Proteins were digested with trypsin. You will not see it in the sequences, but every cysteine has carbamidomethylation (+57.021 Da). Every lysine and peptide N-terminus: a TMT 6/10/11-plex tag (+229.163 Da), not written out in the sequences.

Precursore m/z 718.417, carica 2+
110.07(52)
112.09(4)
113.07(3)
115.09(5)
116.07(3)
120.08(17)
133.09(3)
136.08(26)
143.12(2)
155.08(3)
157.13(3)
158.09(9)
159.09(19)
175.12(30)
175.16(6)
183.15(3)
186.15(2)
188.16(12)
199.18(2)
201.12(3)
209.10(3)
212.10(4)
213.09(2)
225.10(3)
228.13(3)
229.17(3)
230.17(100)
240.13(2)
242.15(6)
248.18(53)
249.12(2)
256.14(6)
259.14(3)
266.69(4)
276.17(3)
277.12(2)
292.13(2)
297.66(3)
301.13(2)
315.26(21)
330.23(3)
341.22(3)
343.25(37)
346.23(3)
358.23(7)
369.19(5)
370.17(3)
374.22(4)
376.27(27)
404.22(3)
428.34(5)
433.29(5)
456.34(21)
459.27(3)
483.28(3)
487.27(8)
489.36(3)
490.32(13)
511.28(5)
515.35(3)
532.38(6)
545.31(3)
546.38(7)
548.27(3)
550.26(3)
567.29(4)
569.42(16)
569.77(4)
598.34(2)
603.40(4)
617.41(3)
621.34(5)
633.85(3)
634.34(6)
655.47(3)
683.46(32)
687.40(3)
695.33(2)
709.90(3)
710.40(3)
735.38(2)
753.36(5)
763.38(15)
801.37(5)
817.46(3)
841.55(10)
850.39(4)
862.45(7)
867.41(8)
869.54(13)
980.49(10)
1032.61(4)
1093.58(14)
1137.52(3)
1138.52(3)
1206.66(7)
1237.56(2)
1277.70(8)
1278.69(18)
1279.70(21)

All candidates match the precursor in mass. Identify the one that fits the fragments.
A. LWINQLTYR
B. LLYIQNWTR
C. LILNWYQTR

C
The b and y ions that match come to 3 for A, 6 for B and 14 for C.

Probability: 0.99
Annotated peaks:
R-NH3 immonium	112.09
Y immonium	136.08
y(1)-NH3	158.09
W immonium	159.09
y(1)	175.12
intact tag	230.17
y(2)-NH3	259.14
y(2)	276.17
a(1)	315.26
int(ILN)	341.22
b(1)	343.25
y(3)	404.22
a(2)	428.34
b(2)	456.34
y(4)-NH3	550.26
y(4)	567.29
b(3)	569.42
a(4)	655.47
b(4)	683.46
precursor-NH3 2+	709.90
precursor-NH3 2+ isotope	710.40
y(5)	753.36
a(5)	841.55
y(6)-NH3	850.39
y(6)	867.41
b(5)	869.54
y(7)	980.49
b(6)	1032.61
y(8)	1093.58